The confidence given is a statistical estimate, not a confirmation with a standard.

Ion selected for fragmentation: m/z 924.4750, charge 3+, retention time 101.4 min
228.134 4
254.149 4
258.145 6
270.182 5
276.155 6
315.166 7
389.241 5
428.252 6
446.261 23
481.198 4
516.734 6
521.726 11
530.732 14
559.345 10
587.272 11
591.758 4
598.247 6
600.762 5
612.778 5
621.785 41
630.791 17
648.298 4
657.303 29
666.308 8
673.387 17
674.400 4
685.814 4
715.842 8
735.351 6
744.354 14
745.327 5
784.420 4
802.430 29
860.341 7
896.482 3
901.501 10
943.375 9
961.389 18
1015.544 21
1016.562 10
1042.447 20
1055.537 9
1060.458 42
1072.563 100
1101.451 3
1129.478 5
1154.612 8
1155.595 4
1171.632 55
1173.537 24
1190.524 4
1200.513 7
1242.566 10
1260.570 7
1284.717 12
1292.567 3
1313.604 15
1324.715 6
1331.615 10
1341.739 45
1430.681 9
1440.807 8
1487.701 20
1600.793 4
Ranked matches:
1) TETHEFDTVISAVGIVGNVENLGLEK - 99%
Mods: none; Calculated mass: 2770.4025 Da; Mass error: +0.2 ppm; Share of listed intensity explained: 90%; Cleavages seen: 19 of 25; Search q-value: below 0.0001; Protein's organism: Paracoccus denitrificans; Residues whose order the peaks leave open: T1-E5, F6-D7, E25-K26
Peak assignments:
228.134 4 int(NL)
254.149 4 n/a
258.145 6 y2-H2O
270.182 5 int(VGI)
276.155 6 y2
315.166 7 int(SAVG)
389.241 5 y3
428.252 6 y4-H2O
446.261 23 y4
481.198 4 b8++
516.734 6 n/a
521.726 11 b9-H2O++
530.732 14 b9++
559.345 10 y5
587.272 11 b10++
591.758 4 n/a
598.247 6 b5
600.762 5 n/a
612.778 5 n/a
621.785 41 b11-H2O++
630.791 17 b11++
648.298 4 n/a
657.303 29 b12-H2O++
666.308 8 b12++
673.387 17 y6
674.400 4 n/a
685.814 4 n/a
715.842 8 b13++
735.351 6 b14-H2O++
744.354 14 b14++
745.327 5 n/a
784.420 4 y7-H2O
802.430 29 y7
860.341 7 b7
896.482 3 n/a
901.501 10 y8
943.375 9 b8-H2O
961.389 18 b8
1015.544 21 y9
1016.562 10 n/a
1042.447 20 b9-H2O
1055.537 9 y10-NH3
1060.458 42 b9
1072.563 100 y10
1101.451 3 n/a
1129.478 5 n/a
1154.612 8 y11-NH3
1155.595 4 n/a
1171.632 55 y11
1173.537 24 b10
1190.524 4 n/a
1200.513 7 n/a
1242.566 10 b11-H2O
1260.570 7 b11
1284.717 12 y12
1292.567 3 n/a
1313.604 15 b12-H2O
1324.715 6 y13-NH3
1331.615 10 b12
1341.739 45 y13
1430.681 9 b13
1440.807 8 y14
1487.701 20 b14
1600.793 4 b15

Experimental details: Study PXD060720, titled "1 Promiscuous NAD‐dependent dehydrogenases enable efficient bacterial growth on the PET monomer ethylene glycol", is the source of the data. Sample: Paracoccus denitrificans SD1. Sample conditions: material: cells. Cleaved with trypsin. Instrument: Orbitrap Exploris 480, HCD.